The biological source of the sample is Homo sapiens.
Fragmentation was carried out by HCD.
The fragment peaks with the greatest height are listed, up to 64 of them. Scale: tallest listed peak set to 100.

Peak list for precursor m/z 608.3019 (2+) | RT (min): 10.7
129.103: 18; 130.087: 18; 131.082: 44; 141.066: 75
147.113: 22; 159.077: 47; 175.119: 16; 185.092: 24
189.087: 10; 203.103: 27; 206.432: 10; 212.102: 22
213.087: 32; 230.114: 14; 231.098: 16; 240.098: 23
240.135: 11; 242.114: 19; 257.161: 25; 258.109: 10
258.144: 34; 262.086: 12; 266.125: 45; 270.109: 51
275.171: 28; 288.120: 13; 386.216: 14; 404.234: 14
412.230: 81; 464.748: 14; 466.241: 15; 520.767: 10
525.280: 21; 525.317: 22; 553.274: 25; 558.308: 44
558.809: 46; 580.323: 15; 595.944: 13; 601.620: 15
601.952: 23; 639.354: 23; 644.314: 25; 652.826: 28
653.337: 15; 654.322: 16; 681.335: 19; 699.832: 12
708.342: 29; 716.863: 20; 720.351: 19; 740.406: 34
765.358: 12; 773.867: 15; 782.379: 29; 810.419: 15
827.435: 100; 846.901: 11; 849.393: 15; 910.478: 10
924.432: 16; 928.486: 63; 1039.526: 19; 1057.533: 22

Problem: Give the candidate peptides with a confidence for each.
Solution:
1) GTETSTNLHQK 0.99

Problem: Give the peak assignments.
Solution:
y7 827.435
y3 412.230
b2-H2O 141.066
y8 928.486
b3-H2O 270.109
b2 159.077
internal HQ 266.125
a2 131.082
y6 740.406
y2-NH3 258.144
internal TE-H2O 213.087
y2 275.171
internal TE-CO 203.103
y2-H2O 257.161
y5 639.354
y4 525.317
y9 1057.533
y1 147.113
y9-H2O 1039.526
y1-H2O 129.103
y1-NH3 130.087
internal TE 231.098
y7-NH3 810.419
internal TNLH 466.241
y8(2+) 464.748
b3 288.120
internal TS 189.087
y8-H2O 910.478

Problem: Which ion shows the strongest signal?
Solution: m/z 827.435 = y7; the last 7 residues (STNLHQK), charge 1+.

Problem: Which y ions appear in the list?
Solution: y1, y2, y3, y4, y5, y6, y7, y8 and y9.